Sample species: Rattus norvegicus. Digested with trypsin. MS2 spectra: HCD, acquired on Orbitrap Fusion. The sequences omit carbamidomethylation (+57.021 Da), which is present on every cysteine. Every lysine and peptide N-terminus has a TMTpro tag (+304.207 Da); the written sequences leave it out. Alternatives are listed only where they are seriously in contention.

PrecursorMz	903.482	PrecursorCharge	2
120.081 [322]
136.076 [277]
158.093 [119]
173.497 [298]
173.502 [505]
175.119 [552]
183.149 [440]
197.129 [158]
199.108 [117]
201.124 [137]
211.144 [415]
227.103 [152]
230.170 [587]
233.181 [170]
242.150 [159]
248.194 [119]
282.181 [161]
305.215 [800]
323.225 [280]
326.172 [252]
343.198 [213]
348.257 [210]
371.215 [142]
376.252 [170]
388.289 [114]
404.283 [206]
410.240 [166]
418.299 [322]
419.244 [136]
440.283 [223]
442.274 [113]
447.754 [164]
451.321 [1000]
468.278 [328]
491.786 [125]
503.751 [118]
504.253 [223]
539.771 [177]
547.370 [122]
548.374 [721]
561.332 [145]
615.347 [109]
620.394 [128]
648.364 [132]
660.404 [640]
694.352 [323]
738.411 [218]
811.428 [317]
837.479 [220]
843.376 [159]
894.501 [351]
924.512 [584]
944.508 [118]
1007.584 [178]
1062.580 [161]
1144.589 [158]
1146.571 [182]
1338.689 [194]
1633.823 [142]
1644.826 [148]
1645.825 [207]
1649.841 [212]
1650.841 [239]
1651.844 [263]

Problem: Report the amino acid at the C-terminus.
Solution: The residue is arginine (R).

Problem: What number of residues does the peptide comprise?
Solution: 13 residues long.

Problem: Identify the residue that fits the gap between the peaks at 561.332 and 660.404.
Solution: The step is 99.072; valine (V) has residue mass 99.068 and matches it.

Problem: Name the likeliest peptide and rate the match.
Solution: YFETVSDVLSSVR 0.99

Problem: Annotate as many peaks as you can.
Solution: 305.215 [cleaved tag]; 660.404 [y6]; 175.119 [y1]; 468.278 [b1]; 120.081 [Imm-F]; 136.076 [Imm-Y]; 440.283 [a1]; 1338.689 [y12]; 1146.571 [b7]; 1062.580 [y10]; 561.332 [y5]; 158.093 [y1-NH3]; 944.508 [b5]; 615.347 [b2]
Likely co-fragmented peptide: FTANVGIQIVGDDLTVTNPK, 3+, precursor 904.18. Ions: 451.321 [y1]; 548.374 [y2]; 738.411 [b4]; 837.479 [b5]; 894.501 [b6]; 1007.584 [b7]